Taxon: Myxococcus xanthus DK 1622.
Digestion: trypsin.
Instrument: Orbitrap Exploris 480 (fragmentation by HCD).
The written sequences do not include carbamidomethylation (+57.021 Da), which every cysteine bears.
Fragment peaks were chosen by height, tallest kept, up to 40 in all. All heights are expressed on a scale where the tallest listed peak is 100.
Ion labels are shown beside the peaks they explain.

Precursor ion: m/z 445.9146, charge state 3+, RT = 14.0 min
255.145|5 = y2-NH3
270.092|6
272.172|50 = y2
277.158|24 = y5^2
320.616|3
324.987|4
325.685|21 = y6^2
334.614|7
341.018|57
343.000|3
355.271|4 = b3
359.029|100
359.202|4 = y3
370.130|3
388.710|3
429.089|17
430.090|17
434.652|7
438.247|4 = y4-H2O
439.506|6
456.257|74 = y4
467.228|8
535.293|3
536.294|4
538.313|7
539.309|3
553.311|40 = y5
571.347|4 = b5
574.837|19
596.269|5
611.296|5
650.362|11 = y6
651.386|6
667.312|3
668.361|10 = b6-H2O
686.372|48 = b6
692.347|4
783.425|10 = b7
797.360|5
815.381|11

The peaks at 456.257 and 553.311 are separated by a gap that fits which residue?
It works out to 97.054, which fits proline (P) (residue mass 97.053).

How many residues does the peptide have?
It has 12 residues.

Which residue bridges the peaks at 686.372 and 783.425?
Observed difference: 97.053. Matching residue: proline (P). Residue mass: 97.053.

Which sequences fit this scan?
KLLESDPPPSPR - 0.99